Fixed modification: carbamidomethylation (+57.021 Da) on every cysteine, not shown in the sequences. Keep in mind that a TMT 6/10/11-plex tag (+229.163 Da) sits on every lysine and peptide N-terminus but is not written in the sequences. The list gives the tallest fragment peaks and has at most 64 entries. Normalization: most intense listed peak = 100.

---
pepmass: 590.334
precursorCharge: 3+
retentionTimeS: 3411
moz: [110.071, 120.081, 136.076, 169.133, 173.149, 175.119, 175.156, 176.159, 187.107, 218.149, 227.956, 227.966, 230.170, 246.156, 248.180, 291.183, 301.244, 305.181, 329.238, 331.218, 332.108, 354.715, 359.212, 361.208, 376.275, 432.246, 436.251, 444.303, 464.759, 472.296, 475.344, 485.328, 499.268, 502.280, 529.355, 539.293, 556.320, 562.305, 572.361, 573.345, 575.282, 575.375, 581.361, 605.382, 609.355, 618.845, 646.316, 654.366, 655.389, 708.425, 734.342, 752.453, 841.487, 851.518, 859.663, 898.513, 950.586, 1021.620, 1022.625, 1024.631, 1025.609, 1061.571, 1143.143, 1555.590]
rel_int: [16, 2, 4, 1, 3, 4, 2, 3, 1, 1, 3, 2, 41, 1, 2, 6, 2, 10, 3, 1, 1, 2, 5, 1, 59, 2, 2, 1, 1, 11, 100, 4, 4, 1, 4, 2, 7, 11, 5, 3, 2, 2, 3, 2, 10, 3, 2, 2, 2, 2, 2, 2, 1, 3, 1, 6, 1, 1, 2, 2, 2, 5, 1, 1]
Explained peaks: y1 +R (175.119), y2 +A (246.156), y5 +PVN (556.320), y6 +V (655.389), y8 +SV (841.487), y9 +G (898.513), y10 +Y (1061.571), b1 +E (359.212), b2 +L (472.296), b3 +H (609.355), b3++ (305.181), b4 +V (708.425), b4++ (354.715), b5++ +Y (436.251), b6++ +G (464.759), y5-NH3 (539.293), b7-H2O++ (499.268), a1 (331.218), a2 (444.303), a3 (581.361), immonium H (110.071), immonium Y (136.076), cleaved tag (230.170)
Candidates:
1) ELHVYGSVVPVNAR (prob. 0.99)
Modifications: only the fixed ones | Theoretical neutral mass: 1767.9835 Da | Explained intensity: 35% | Bond coverage: 10 of 13 | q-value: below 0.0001 | Species: Drosophila melanogaster | Measured neutral mass: 1767.980 Da | Order not fixed by the main ion series: S7-V8, P10-N12

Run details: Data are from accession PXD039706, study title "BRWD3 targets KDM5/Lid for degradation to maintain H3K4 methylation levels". Organism of origin: Drosophila melanogaster. The sample: material: embryos; time: 18-24 h after egg laying; extract: anti-HA immunoprecipitation; mixed conditions: BRWD3-HA IP and Oregon-R control IP, 3 replicates each. The peptides result from digestion with trypsin. Fragment spectra were generated by HCD and measured on Orbitrap Fusion.